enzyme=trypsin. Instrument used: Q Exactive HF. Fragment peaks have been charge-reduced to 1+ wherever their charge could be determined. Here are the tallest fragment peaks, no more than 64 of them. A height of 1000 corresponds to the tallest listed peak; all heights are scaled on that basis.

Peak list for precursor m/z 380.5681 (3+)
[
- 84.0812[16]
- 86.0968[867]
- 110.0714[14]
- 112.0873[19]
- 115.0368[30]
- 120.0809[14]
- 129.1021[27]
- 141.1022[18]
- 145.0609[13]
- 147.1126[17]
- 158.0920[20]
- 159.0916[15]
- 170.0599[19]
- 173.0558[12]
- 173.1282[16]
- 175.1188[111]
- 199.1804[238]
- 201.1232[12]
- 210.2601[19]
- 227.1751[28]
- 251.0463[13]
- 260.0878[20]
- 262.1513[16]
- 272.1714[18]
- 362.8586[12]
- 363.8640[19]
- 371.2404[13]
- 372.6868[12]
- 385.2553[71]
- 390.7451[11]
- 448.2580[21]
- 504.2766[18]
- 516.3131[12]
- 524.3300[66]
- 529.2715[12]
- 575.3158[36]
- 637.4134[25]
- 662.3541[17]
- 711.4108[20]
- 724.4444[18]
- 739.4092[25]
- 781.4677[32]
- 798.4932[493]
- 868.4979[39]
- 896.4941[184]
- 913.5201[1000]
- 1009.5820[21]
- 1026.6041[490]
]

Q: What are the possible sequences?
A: IIN[Deamidated]GSIRPIR (prob. 0.99)

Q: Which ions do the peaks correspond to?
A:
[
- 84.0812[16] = ?
- 86.0968[867] = L/I immonium
- 110.0714[14] = ?
- 112.0873[19] = R-NH3 immonium
- 115.0368[30] = ?
- 120.0809[14] = ?
- 129.1021[27] = ?
- 141.1022[18] = ?
- 145.0609[13] = internal-GS
- 147.1126[17] = ?
- 158.0920[20] = y1-NH3
- 159.0916[15] = ?
- 170.0599[19] = ?
- 173.0558[12] = internal-N[Deamidated]G
- 173.1282[16] = internal-SI-CO
- 175.1188[111] = y1
- 199.1804[238] = a2
- 201.1232[12] = internal-SI
- 210.2601[19] = ?
- 227.1751[28] = b2
- 251.0463[13] = ?
- 260.0878[20] = internal-N[Deamidated]GS
- 262.1513[16] = ?
- 272.1714[18] = ?
- 362.8586[12] = ?
- 363.8640[19] = ?
- 371.2404[13] = y6++
- 372.6868[12] = ?
- 385.2553[71] = y3
- 390.7451[11] = y7-H2O++
- 448.2580[21] = y8-H2O++
- 504.2766[18] = ?
- 516.3131[12] = ?
- 524.3300[66] = y4-NH3
- 529.2715[12] = ?
- 575.3158[36] = ?
- 637.4134[25] = y5-NH3
- 662.3541[17] = ?
- 711.4108[20] = ?
- 724.4444[18] = y6-NH3
- 739.4092[25] = ?
- 781.4677[32] = y7-NH3
- 798.4932[493] = y7
- 868.4979[39] = ?
- 896.4941[184] = y8-NH3
- 913.5201[1000] = y8
- 1009.5820[21] = y9-NH3
- 1026.6041[490] = y9
]

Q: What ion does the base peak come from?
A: Peak m/z 913.5201 -> y8: the last 8 residues (NGSIRPIR), charge 1+.

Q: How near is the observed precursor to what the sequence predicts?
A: Expected m/z 380.5680; deviation +0.2 ppm.